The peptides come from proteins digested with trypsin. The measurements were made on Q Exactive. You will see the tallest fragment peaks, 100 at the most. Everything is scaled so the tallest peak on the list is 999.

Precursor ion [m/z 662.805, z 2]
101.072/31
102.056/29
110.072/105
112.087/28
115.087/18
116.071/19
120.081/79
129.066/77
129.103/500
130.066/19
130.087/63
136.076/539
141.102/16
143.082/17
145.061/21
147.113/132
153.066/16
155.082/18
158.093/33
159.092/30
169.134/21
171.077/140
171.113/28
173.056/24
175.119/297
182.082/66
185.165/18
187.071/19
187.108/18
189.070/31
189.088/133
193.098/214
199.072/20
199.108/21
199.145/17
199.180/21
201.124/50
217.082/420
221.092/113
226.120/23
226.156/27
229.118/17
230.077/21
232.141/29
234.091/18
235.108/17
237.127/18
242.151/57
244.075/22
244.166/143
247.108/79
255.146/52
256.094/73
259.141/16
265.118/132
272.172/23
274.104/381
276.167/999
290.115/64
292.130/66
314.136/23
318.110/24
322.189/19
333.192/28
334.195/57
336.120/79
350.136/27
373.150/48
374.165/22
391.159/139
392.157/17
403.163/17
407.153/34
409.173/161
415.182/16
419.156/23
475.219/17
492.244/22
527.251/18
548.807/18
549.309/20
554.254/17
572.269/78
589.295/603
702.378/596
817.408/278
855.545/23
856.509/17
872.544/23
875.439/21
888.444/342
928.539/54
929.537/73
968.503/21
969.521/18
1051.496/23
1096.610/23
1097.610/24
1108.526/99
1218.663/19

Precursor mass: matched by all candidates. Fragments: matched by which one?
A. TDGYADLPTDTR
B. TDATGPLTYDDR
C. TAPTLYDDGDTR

The answer is A, TDGYADLPTDTR. Matched b and y fragment ions: 10 for A, 3 for B and 2 for C.

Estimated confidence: very high
Peak identities: y(2) (276.167) | y(5) (589.295) | y(6) (702.378) | Y immonium (136.076) | b(2) (217.082) | b(3) (274.104) | y(8) (888.444) | y(1) (175.119) | y(7) (817.408) | int GY-CO (193.098) | a(2) (189.088) | int GY (221.092) | y(10) (1108.526) | int DGY (336.120) | y(5)-NH3 (572.269) | b(3)-H2O (256.094) | int GYA (292.130) | int DL-CO (201.124) | y(1)-NH3 (158.093) | int PT-CO (171.113) | R-NH3 immonium (112.087) | int YAD (350.136) | int DG (173.056) | b(4)-H2O (419.156) | int PTD (314.136) | y(4) (492.244) | y(3)-NH3 (374.165) | int DG-CO (145.061) | int PT (199.108) | b(2)-H2O (199.072) | int AD (187.071) | int DL (229.118) | int YA (235.108) | y(4)-NH3 (475.219) | int PTDT (415.182) | y(2)-NH3 (259.141)